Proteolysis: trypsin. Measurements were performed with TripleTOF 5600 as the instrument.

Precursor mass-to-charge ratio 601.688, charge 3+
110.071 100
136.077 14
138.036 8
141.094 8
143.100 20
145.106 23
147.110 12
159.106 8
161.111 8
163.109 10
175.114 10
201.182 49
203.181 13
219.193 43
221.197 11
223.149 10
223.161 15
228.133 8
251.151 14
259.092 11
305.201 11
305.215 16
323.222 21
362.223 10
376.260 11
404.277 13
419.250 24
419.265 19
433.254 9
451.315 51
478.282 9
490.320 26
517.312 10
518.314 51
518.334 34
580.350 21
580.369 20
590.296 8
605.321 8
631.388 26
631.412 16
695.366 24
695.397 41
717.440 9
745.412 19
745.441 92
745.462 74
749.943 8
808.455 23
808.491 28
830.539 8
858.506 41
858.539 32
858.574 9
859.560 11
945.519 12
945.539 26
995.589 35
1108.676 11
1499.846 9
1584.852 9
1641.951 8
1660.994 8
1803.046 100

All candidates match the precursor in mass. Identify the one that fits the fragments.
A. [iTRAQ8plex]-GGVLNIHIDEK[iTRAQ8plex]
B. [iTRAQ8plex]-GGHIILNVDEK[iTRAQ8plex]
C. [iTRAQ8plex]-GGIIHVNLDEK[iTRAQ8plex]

A
The number of matched b and y ions is 11 for A, 5 for B and 6 for C.

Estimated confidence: near certain
Annotated peaks: y1+ 451.315, y2+ 580.369, y3+ 695.397, y5+ 945.539, b2+ 419.250, b3+ 518.334, b4+ 631.412, b5+ 745.441, b6+ 858.539, b7+ 995.589, b8+ 1108.676, a3+ 490.320, a6+ 830.539, internal LNIH 478.282, imm(H) 110.071, tag ion 305.215